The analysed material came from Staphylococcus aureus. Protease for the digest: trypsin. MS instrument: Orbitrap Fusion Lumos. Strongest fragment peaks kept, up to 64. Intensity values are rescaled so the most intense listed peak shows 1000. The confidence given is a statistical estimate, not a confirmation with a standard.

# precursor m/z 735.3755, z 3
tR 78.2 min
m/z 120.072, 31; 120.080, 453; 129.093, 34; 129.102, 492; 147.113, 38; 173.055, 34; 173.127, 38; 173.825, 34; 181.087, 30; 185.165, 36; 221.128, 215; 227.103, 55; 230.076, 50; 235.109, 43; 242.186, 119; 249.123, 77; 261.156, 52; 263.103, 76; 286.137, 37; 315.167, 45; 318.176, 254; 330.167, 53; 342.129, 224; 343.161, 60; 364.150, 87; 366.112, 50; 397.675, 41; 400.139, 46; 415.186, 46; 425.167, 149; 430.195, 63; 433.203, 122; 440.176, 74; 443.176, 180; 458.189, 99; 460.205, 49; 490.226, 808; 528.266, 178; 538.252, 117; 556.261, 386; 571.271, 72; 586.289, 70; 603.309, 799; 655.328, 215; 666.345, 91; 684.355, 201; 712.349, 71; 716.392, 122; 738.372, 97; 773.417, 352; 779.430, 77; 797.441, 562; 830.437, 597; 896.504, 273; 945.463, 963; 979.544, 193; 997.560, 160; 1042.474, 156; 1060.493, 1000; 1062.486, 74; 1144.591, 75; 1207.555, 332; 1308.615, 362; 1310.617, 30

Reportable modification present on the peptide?
Yes, it is modified: deamidation on N12.

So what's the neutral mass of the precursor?
Take the m/z, subtract 1.00728, multiply what remains by 3, and you get 2203.105 Da.

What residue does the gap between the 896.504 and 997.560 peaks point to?
They sit 101.056 apart, and that matches threonine (T) (residue mass 101.048).

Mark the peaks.
147.113: y1 +K, 261.156: y2 +N, 318.176: y3 +G, 433.203: y4 +D, 490.226: y5 +G, 603.309: y6 +I, 716.392: y7 +I, 773.417: y8 +G, 830.437: y9 +G, 945.463: y10 +N[+0.9840], 1060.493: y11 +D, 1207.555: y12 +F, 1308.615: y13 +T, 242.186: b2 +LK, 684.355: b6, 797.441: b7 +I, 896.504: b8 +V, 997.560: b9 +T, 129.102: y1-H2O, 586.289: y6-NH3, 1042.474: y11-H2O, 666.345: b6-H2O, 779.430: b7-H2O, 979.544: b9-H2O, 173.055: int. N[+0.9840]G, 221.128: int. TF-CO, 227.103: int. PE, 230.076: int. N[+0.9840]GG, 235.109: int. FD-CO, 249.123: int. TF, 263.103: int. FD, 286.137: int. IGD, 330.167: int. DTI, 342.129: int. PED, 343.161: int. N[+0.9840]GGI, 364.150: int. TFD, 443.176: int. PEDT, 556.261: int. PEDTI, 655.328: int. PEDTIV, 120.080: F immonium

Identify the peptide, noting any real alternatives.
LKPEDTIVTFDN[+0.9840]GGIIGDGNK
Confidence: very strong
Close rivals: none close